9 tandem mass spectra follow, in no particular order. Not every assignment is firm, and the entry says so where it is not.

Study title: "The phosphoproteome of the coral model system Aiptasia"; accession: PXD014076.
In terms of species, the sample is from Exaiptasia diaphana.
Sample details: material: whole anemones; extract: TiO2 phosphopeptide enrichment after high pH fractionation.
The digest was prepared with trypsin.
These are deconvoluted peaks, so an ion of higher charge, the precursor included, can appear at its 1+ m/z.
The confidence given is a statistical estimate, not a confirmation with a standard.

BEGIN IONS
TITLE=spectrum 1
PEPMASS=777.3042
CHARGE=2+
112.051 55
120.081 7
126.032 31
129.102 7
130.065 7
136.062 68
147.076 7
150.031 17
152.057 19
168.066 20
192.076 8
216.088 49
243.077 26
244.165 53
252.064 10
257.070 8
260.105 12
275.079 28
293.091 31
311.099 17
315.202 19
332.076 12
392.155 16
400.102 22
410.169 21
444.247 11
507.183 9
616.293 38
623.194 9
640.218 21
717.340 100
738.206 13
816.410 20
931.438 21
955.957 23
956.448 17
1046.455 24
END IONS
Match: [Gln->pyro-Glu]-QQS[Phospho]TDDVTGDEAPK (prob. 70%); alternatively [Gln->pyro-Glu]-QQST[Phospho]DDVTGDEAPK (prob. 25%)
The doubt is over which residue is modified.
Peak labels under the best match: 129.102 [y1-H2O] | 244.165 [y2] | 315.202 [y3] | 410.169 [b4-H3PO4] | 444.247 [y4] | 616.293 [y6] | 640.218 [b6-H3PO4] | 717.340 [y7] | 738.206 [b6] | 816.410 [y8] | 931.438 [y9] | 1046.455 [y10]

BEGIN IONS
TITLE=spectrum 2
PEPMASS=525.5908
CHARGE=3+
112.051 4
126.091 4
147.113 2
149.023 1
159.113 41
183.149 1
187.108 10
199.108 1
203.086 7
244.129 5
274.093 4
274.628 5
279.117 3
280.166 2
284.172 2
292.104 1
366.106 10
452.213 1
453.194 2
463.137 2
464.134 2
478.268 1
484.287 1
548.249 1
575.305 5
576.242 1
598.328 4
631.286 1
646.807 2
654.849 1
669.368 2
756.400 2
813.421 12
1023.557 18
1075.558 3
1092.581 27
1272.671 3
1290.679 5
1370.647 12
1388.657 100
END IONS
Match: SVPTS[Phospho]PLGSANSLHK (prob. 90%); alternatively S[Phospho]VPTSPLGSANSLHK (prob. 5%)
The doubt is over which residue is modified.
Elemental formula: C64H108N19O25P; Error: +0.3 ppm; Matched intensity: 79%
Peak labels under the best match: 147.113 [y1] | 159.113 [a2] | 187.108 [b2] | 199.108 [internal-PT] | 366.106 [internal-PTS[Phospho]] | 484.287 [y4] | 576.242 [internal-PTS[Phospho]PL] | 598.328 [y5] | 669.368 [y6] | 756.400 [y7] | 813.421 [y8] | 1023.557 [y10] | 1092.581 [y11-H3PO4] | 1290.679 [y13-H3PO4] | 1370.647 [y13-H2O] | 1388.657 [y13]

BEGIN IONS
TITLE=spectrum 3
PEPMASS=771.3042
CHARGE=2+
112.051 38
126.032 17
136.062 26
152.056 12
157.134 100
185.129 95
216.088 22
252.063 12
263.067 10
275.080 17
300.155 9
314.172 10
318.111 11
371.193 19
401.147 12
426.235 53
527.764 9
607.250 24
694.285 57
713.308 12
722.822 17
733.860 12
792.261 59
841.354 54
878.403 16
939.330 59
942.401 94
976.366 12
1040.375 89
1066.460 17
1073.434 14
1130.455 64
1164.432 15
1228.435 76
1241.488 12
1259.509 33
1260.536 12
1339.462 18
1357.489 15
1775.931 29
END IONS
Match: ALEGMTFSESM[Oxidation]S[Phospho]R (prob. 55%); alternatively ALEGMTFSES[Phospho]M[Oxidation]SR (prob. 40%)
The doubt is over which residue is modified.
Peak labels under the best match: 157.134 [a2] | 185.129 [b2] | 300.155 [internal-LEG] | 314.172 [b3] | 318.111 [internal-EGM] | 371.193 [b4] | 607.250 [y5-H3PO4] | 694.285 [y6-H3PO4] | 792.261 [y6] | 841.354 [y7-H3PO4] | 939.330 [y7] | 942.401 [y8-H3PO4] | 976.366 [y8-CH4SO] | 1040.375 [y8] | 1073.434 [y9-H3PO4] | 1130.455 [y10-H3PO4] | 1164.432 [y10-CH4SO] | 1228.435 [y10] | 1259.509 [y11-H3PO4] | 1339.462 [y11-H2O] | 1357.489 [y11]

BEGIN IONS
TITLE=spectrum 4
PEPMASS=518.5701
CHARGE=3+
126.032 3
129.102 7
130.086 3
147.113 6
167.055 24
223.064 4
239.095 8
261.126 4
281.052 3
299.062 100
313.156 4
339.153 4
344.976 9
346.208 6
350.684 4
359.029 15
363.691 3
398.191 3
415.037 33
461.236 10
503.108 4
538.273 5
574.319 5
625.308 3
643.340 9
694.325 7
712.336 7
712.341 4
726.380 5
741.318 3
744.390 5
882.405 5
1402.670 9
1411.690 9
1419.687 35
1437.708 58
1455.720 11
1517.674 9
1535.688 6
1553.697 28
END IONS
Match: KGHSQSSTS[Phospho]LDAQK (prob. 90%); alternatively KGHSQSST[Phospho]SLDAQK (prob. 5%)
The doubt is over which residue is modified.
Elemental formula: C59H101N20O27P; Error: +0.1 ppm; Matched intensity: 25%
Peak labels under the best match: 129.102 [y1-H2O] | 130.086 [y1-NH3] | 147.113 [y1] | 261.126 [b5-NH3++] | 313.156 [b6++] | 346.208 [y3] | 398.191 [b8-H2O++] | 461.236 [y4] | 538.273 [b5] | 574.319 [y5] | 625.308 [b6] | 643.340 [y6-H3PO4] | 694.325 [b7-H2O] | 712.336 [b7] | 741.318 [y6] | 744.390 [y7-H3PO4] | 882.405 [b9-H3PO4] | 1553.697 [precursor]

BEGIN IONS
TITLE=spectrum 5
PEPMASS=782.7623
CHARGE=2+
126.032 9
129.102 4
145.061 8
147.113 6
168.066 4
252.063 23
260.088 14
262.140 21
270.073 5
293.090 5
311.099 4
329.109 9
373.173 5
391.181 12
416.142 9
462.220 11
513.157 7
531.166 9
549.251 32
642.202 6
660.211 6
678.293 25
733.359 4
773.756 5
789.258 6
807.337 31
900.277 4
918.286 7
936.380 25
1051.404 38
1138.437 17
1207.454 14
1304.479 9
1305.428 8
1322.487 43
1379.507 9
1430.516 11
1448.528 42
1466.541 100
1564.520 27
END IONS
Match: SGDS[Phospho]SDEEESAEDK (prob. 95%)
Elemental formula: C55H86N15O36P; Error: +0.2 ppm; Matched intensity: 62%
Peak labels: 129.102 [y1-H2O] | 145.061 [b2] | 147.113 [y1] | 260.088 [b3] | 262.140 [y2] | 329.109 [b4-H3PO4] | 373.173 [y3-H2O] | 391.181 [y3] | 416.142 [b5-H3PO4] | 462.220 [y4] | 531.166 [b6-H3PO4] | 549.251 [y5] | 660.211 [b7-H3PO4] | 678.293 [y6] | 773.756 [precursor-H2O++] | 789.258 [b8-H3PO4] | 807.337 [y7] | 936.380 [y8] | 1051.404 [y9] | 1138.437 [y10] | 1207.454 [y11-H3PO4] | 1305.428 [y11] | 1322.487 [y12-H3PO4] | 1379.507 [y13-H3PO4] | 1564.520 [precursor]

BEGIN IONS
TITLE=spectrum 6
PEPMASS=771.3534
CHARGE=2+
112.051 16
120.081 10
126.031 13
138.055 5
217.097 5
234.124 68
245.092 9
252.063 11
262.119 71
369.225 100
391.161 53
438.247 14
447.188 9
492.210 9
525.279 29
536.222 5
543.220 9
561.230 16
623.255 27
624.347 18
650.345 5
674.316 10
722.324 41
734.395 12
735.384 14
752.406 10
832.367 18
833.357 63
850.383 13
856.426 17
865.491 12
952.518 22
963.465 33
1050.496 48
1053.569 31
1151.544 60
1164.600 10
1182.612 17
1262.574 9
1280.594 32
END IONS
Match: NFETSIQVSS[Phospho]PPR (prob. 99%)
Elemental formula: C63H101N18O25P; Error: -0.0 ppm; Matched intensity: 87%
Peak labels: 120.081 [Imm-F] | 234.124 [a2] | 245.092 [b2-NH3] | 262.119 [b2] | 369.225 [y3] | 391.161 [b3] | 438.247 [y4-H3PO4] | 492.210 [b4] | 525.279 [y5-H3PO4] | 536.222 [y4] | 561.230 [b5-H2O] | 623.255 [y5] | 624.347 [y6-H3PO4] | 674.316 [b6-H2O] | 722.324 [y6] | 752.406 [y7-H3PO4] | 832.367 [y7-H2O] | 833.357 [y7-NH3] | 850.383 [y7] | 865.491 [y8-H3PO4] | 952.518 [y9-H3PO4] | 963.465 [y8] | 1050.496 [y9] | 1053.569 [y10-H3PO4] | 1151.544 [y10] | 1182.612 [y11-H3PO4] | 1262.574 [y11-H2O] | 1280.594 [y11]

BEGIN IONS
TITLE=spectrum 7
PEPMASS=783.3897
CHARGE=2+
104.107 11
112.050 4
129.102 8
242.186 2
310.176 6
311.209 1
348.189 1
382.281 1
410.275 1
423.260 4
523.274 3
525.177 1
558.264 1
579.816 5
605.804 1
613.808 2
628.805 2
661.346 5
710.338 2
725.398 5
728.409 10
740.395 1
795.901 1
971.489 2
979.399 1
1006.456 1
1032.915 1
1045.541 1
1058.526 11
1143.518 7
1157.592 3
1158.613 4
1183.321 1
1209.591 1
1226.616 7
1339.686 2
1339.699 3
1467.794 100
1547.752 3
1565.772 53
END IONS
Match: KIS[Phospho]VSNEPAHLYK (prob. 99%)
Elemental formula: C67H109N18O23P; Error: -0.1 ppm; Matched intensity: 51%
Peak labels: 129.102 [y1-H2O] | 242.186 [b2] | 310.176 [y2] | 311.209 [b3-H3PO4] | 410.275 [b4-H3PO4] | 423.260 [y3] | 523.274 [b10-H3PO4++] | 579.816 [b11-H3PO4++] | 613.808 [y11-H3PO4++] | 628.805 [b11++] | 661.346 [b12-H3PO4++] | 710.338 [b12++] | 728.409 [y6] | 740.395 [b7-H3PO4] | 971.489 [y8] | 1006.456 [b9] | 1045.541 [b10-H3PO4] | 1058.526 [y9] | 1143.518 [b10] | 1157.592 [y10] | 1158.613 [y10 13C] | 1226.616 [y11-H3PO4] | 1339.699 [y12-H3PO4] | 1565.772 [precursor]

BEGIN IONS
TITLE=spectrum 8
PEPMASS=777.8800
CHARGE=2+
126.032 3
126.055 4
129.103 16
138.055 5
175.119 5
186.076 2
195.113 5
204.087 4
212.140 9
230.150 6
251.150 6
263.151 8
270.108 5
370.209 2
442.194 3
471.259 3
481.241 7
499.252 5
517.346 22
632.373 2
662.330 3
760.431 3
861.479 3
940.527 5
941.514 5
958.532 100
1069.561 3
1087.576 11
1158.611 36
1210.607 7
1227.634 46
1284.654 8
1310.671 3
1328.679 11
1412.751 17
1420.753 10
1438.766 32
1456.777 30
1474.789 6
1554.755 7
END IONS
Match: KTS[Phospho]AEPTQDKLTR (prob. 95%)
Elemental formula: C61H108N19O26P; Error: +0.3 ppm; Matched intensity: 61%
Peak labels: 175.119 [y1] | 212.140 [b2-H2O] | 230.150 [b2] | 370.209 [b4-H3PO4] | 442.194 [internal-PTQD] | 471.259 [y8-NH3++] | 499.252 [b5-H3PO4] | 517.346 [y4] | 632.373 [y5] | 760.431 [y6] | 861.479 [y7] | 940.527 [y8-H2O] | 941.514 [y8-NH3] | 958.532 [y8] | 1069.561 [y9-H2O] | 1087.576 [y9] | 1158.611 [y10] | 1227.634 [y11-H3PO4] | 1328.679 [y12-H3PO4] | 1554.755 [precursor]

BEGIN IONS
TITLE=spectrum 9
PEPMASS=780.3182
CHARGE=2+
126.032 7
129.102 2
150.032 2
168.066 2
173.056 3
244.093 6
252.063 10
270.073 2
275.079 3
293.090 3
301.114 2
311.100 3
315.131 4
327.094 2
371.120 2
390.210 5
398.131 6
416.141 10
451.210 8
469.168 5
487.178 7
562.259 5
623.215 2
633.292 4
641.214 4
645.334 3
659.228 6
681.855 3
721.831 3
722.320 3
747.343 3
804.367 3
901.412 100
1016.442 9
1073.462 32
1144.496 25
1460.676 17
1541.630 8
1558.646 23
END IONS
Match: GDDGAAGDPGNAGDSGAR (prob. 99%)
Elemental formula: C58H90N22O29; Error: -1.6 ppm; Matched intensity: 72%
Peak labels: 173.056 [b2] | 244.093 [internal-DGA] | 270.073 [b3-H2O] | 315.131 [internal-DGAA] | 327.094 [b4-H2O] | 390.210 [y4] | 398.131 [b5-H2O] | 416.141 [b5] | 451.210 [y10++] | 469.168 [b6-H2O] | 487.178 [b6] | 562.259 [y6] | 633.292 [y7] | 641.214 [b8-H2O] | 659.228 [b8] | 747.343 [y8] | 804.367 [y9] | 901.412 [y10] | 1016.442 [y11] | 1073.462 [y12] | 1144.496 [y13]